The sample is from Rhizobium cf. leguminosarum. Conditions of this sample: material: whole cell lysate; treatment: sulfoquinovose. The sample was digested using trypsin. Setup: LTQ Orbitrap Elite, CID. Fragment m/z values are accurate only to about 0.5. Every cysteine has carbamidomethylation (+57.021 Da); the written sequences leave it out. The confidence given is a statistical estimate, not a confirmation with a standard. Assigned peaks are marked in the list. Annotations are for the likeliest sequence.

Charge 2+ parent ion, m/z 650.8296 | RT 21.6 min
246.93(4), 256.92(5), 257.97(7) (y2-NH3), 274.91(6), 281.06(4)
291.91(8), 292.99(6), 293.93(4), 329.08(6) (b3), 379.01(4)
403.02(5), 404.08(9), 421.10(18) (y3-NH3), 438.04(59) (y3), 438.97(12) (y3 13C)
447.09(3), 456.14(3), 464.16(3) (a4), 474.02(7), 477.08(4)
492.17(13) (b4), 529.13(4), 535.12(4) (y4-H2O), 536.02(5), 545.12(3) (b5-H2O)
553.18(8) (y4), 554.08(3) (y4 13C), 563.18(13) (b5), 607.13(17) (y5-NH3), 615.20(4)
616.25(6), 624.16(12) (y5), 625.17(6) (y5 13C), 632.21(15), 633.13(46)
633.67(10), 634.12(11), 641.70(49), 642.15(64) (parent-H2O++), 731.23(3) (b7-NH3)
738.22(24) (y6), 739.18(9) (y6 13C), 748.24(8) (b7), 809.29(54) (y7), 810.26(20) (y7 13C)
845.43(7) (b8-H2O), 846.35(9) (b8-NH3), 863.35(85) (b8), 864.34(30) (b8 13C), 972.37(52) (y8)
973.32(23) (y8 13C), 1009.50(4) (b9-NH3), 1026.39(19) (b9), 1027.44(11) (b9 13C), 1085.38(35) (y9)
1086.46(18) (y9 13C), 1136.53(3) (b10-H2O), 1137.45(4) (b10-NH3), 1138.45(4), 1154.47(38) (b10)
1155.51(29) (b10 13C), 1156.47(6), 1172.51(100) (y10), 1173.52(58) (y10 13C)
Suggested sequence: KSLYANADYQK
P(correct): 99%
Molecular formula: C58H89N15O19
Monoisotopic mass: 1299.6459 Da
Precursor error: -1.0 ppm
Neutral mass: 1299.645 Da
Order not shown by the fragments: none